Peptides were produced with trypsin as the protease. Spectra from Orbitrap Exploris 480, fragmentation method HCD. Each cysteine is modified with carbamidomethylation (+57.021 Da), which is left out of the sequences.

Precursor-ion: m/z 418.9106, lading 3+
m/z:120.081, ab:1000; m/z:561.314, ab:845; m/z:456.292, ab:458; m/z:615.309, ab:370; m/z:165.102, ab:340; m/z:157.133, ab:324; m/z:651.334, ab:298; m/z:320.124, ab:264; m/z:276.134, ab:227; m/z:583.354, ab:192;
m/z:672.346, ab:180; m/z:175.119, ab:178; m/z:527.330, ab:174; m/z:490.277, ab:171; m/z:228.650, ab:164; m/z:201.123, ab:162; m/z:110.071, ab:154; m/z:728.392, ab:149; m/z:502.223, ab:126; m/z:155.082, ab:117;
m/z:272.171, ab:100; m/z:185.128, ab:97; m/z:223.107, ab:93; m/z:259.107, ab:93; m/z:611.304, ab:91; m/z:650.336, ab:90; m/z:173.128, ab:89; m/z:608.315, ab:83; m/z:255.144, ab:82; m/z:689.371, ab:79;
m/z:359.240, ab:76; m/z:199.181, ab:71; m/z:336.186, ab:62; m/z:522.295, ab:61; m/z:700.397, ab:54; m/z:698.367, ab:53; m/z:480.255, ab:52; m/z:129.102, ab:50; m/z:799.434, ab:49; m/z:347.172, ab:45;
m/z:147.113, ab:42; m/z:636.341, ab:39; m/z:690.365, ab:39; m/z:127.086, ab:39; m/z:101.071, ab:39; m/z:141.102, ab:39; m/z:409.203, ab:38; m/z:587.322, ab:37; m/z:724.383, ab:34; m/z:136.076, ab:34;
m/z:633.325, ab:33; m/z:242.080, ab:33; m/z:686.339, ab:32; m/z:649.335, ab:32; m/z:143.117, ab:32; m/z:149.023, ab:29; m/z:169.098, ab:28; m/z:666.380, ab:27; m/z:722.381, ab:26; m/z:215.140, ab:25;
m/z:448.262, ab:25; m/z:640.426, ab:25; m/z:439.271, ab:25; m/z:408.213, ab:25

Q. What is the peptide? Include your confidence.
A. SREELIAPALR (prob. 99%)

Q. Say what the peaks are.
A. 175.119 is y1 | 359.240 is y3 | 456.292 is y4 | 228.650 is y4++ | 527.330 is y5 | 502.223 is b4 | 615.309 is b5 | 728.392 is b6 | 799.434 is b7 | 700.397 is a6

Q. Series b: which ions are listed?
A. b4, b5, b6 and b7.

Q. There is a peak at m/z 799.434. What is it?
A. m/z 799.434 is labelled b7, which refers to the first 7 residues (SREELIA), charge 1+.

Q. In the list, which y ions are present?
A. y1, y3, y4 and y5.

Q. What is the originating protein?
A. Glutathione hydrolase proenzyme (ggt1, Q1MBZ2, Rhizobium johnstonii), residues 151 to 161 (other genes whose proteins hold it: 3).